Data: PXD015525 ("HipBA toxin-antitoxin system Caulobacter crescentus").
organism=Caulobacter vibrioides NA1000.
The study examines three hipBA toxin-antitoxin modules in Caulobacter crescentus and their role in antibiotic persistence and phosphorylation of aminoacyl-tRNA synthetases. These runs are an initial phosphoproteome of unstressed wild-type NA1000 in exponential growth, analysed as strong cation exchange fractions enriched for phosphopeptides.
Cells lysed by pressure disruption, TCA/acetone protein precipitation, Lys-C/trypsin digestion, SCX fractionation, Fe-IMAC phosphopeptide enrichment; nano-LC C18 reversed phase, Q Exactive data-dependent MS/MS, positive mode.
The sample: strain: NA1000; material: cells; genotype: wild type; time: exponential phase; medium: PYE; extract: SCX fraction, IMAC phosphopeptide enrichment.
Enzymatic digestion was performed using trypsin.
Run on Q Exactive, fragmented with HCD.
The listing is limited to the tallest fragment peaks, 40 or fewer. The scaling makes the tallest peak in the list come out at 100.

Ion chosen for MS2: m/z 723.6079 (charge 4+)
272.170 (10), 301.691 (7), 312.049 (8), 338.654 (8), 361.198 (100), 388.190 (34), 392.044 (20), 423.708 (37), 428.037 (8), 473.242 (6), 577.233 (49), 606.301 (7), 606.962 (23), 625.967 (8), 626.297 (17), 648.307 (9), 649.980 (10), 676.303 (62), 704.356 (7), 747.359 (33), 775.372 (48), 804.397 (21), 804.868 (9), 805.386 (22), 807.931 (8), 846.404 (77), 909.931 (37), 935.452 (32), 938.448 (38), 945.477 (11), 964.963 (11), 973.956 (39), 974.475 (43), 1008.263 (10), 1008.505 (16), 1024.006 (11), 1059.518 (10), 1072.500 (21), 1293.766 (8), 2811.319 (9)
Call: (fo)-HPDQAVVAVAGPIDHGQVHMTNLDWR
How sure: low, 40%
Next best: none found
Annotated peaks:
272.170 10 unknown
301.691 7 unknown
312.049 8 unknown
338.654 8 b6++
361.198 100 y2
388.190 34 b7++
392.044 20 unknown
423.708 37 b8++
428.037 8 unknown
473.242 6 b9++
577.233 49 b5
606.301 7 unknown
606.962 23 y15+++
625.967 8 y16+++
626.297 17 y16+++ iso1
648.307 9 a6
649.980 10 unknown
676.303 62 b6
704.356 7 unknown
747.359 33 y12++
775.372 48 b7
804.397 21 y6
804.868 9 y13++
805.386 22 unknown
807.931 8 unknown
846.404 77 b8
909.931 37 y15++
935.452 32 unknown
938.448 38 y16++
945.477 11 b9
964.963 11 y17-H2O++
973.956 39 y17++
974.475 43 unknown
1008.263 10 unknown
1008.505 16 unknown
1024.006 11 unknown
1059.518 10 unknown
1072.500 21 y8
1293.766 8 unknown
2811.319 9 unknown